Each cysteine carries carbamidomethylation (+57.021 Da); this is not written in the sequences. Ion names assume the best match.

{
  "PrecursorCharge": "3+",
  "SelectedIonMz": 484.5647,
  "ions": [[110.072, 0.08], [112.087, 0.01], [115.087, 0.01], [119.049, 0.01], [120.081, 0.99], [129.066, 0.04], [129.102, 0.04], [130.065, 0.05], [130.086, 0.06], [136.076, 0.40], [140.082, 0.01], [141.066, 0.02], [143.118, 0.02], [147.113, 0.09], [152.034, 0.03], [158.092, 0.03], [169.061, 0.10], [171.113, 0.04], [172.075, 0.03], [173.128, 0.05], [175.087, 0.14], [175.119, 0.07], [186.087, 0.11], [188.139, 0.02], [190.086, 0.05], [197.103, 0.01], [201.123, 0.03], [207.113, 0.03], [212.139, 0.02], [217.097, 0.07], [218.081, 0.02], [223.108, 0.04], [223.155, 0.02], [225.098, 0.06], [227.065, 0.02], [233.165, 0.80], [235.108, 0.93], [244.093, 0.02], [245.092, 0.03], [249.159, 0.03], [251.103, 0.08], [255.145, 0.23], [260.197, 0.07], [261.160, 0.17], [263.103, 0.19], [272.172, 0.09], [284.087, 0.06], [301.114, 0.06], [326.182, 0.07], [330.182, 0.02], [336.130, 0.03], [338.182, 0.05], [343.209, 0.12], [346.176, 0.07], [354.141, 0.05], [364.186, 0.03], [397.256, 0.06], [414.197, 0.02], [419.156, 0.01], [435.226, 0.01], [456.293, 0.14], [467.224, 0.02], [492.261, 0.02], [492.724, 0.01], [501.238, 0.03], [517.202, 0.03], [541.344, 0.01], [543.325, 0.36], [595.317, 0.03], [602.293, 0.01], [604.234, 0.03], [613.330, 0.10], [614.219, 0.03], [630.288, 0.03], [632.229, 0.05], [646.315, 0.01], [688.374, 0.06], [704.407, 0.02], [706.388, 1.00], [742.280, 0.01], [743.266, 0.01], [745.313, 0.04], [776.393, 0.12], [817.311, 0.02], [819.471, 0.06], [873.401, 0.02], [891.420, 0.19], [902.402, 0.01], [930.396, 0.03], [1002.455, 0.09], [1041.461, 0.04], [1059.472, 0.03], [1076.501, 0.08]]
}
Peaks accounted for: y1 = 147.113 | y2 = 260.197 | y3 = 397.256 | y5 = 613.330 | y6 = 776.393 | y7 = 891.420 | y9 = 1076.501 | b2 = 263.103 | y1-H2O = 129.102 | y1-NH3 = 130.086 | y5-H2O = 595.317 | y8-NH3 = 1002.455 | y8-H2O(2+) = 501.238 | y9-NH3 = 1059.472 | b2-H2O = 245.092 | a2 = 235.108 | int. LG-CO = 143.118 | int. GQ-CO = 158.092 | int. LG = 171.113 | int. GQ = 186.087 | int. SH-CO = 197.103 | int. SH = 225.098 | int. FL-CO = 233.165 | int. QD = 244.093 | int. FL = 261.160 | int. GQD = 301.114 | int. ESH-H2O = 336.130 | int. SHI = 338.182 | int. ESH = 354.141 | int. LGQD = 414.197 | int. ESHI = 467.224 | int. YESH = 517.202 | imm(H) = 110.072 | imm(F) = 120.081 | imm(Y) = 136.076
Candidates:
* DFLGQDYESHIK (confidence 99%)
Modifications: none
Elemental formula: C65H94N16O22
Monoisotopic mass: 1450.6729 Da
Precursor error: -0.4 ppm
Backbone bonds with an ion: 8 of 11
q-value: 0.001
Observed mass: 1450.672 Da

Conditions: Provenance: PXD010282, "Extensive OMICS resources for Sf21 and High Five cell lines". Species listed for the study: Spodoptera frugiperda and Trichoplusia ni. Digest: trypsin. Note that fragments of known charge are reported as if singly charged.